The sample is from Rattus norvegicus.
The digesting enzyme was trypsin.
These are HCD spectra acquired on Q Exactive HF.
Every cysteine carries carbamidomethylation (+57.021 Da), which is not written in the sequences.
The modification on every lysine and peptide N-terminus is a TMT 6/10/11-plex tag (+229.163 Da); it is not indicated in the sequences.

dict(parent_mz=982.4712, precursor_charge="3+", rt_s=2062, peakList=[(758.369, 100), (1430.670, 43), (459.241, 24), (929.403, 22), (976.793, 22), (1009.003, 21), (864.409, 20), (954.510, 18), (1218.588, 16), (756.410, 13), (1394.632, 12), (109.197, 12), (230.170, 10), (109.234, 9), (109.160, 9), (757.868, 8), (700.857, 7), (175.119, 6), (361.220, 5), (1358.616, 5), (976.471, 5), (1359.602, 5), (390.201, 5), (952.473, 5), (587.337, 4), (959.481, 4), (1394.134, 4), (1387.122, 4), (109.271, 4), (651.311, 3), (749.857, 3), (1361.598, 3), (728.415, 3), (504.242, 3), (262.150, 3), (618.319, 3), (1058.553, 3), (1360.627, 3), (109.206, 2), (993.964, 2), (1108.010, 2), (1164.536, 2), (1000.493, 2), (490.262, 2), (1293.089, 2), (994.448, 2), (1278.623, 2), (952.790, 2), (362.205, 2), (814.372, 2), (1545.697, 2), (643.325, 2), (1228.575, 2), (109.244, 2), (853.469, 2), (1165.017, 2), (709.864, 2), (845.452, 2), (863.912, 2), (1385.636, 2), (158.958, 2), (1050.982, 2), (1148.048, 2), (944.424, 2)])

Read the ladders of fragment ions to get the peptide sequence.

The precursor is at m/z 982.4712, its charge is 3+, and its neutral mass is 2944.392 Da.

With water plus a proton (19.018) as the starting point, the y ladder from the C-terminus reads:
y1 175.119: +156.101 = R
y2 262.150: +87.031 = S
y3 361.220: +99.070 = V
y4 490.262: +129.042 = E
y5 618.319: +128.057 = Q
y7 845.452: +227.133 = maybe A + R, or L/I + N, or Q + V; order not shown
y8 959.481: +114.029 = N
y9 1058.553: +99.072 = V
y10 1218.588: +160.035 = C(+57.02)
y12 1430.670: +212.082 = maybe D + P; order not shown
y13 1545.697: +115.027 = D
Subtract the last y ion from the whole peptide (MH+): 1399.70 = an unassigned stretch

b ions read from the N-terminal end; the starting point is a proton (1.007):
b1 390.201: +389.194 = C(+57.02) with the terminal +229.16
b2 504.242: +114.041 = N
b3 651.311: +147.069 = F
b4 814.372: +163.061 = Y
b5 929.403: +115.031 = D

Between the cleavages of b 929.403 and y 1545.697, by the precursor mass: 471.31 = maybe K(+229.16) + N; order not shown

Together the steps give CNFYD<471.31>D<212.082>CVN<227.133>QEVSR, with each open stretch written as its mass.

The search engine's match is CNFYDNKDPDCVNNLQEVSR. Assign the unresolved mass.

471.31 = NK(tmt) (calculated 471.301)
212.082 = PD (calculated 212.080)
227.133 = NL (calculated 227.127)
The whole peptide comes to 2944.385 Da, against 2944.392 measured.

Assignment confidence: high
Marked peaks:
ion	m/z
y1+	175.119
y2+	262.150
y3+	361.220
y4+	490.262
y5+	618.319
y7+	845.452
y8+	959.481
y9+	1058.553
y10+	1218.588
y12+	1430.670
y13+	1545.697
y15++	1009.003
y17++	1148.048
b1+	390.201
b2+	504.242
b3+	651.311
b4+	814.372
b5+	929.403
b7++	700.857
b8++	758.369
b10++	864.409
b11++	944.424
b12++	993.964
b13++	1050.982
b14++	1108.010
b15++	1164.536
b16++	1228.575
b17++	1293.089
y15-NH3++	1000.493
b8-NH3++	749.857
a1+	362.205
parent-H2O+++	976.471
parent-NH3+++	976.793
int. DNK	587.337
tag ion	230.170